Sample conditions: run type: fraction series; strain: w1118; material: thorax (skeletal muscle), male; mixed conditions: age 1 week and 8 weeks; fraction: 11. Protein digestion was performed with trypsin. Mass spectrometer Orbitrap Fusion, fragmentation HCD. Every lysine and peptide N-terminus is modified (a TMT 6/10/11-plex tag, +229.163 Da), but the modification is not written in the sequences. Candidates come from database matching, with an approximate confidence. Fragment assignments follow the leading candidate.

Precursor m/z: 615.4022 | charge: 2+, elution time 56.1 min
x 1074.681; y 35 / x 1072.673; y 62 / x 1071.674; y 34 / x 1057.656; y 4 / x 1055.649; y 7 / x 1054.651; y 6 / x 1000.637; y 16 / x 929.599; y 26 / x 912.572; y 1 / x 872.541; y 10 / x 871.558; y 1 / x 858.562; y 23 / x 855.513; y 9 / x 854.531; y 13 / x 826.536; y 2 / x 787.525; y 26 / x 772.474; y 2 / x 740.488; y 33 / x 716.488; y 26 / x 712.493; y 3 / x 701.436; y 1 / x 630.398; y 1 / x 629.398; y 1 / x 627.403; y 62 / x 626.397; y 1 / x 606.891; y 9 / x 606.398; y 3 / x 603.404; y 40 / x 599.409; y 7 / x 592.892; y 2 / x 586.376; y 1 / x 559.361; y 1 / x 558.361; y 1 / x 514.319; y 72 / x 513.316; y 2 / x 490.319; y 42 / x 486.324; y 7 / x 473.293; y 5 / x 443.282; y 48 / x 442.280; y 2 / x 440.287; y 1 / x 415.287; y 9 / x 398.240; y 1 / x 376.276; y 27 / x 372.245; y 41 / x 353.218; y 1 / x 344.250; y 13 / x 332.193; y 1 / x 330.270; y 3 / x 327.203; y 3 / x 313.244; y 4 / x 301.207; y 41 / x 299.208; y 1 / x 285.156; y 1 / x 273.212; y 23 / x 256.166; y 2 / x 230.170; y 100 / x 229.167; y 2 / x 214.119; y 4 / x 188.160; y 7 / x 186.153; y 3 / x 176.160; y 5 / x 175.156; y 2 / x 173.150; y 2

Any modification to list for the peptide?
Modifications to report: none.

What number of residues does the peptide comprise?
8 residues in total.

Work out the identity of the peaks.
376.276,y1 +K
490.319,y2 +N
603.404,y3 +L
716.488,y4 +L
787.525,y5 +A
858.562,y6 +A
929.599,y7 +A
301.207,b1 +A
372.245,b2 +A
443.282,b3 +A
514.319,b4 +A
627.403,b5 +L
740.488,b6 +L
854.531,b7 +N
473.293,y2-NH3
586.376,y3-NH3
912.572,y7-NH3
273.212,a1
344.250,a2
415.287,a3
486.324,a4
599.409,a5
712.493,a6
826.536,a7
606.398,precursor-H2O(2+)
606.891,precursor-NH3(2+)
214.119,int. AAA
256.166,int. AAL
327.203,int. AAAL
230.170,tag ion

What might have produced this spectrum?
1. AAAALLNK - 99%

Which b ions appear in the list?
b1, b2, b3, b4, b5, b6 and b7.

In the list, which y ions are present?
y1, y2, y3, y4, y5, y6 and y7.

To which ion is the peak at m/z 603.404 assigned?
m/z 603.404 represents y3, namely the last 3 residues (LNK), charge 1+.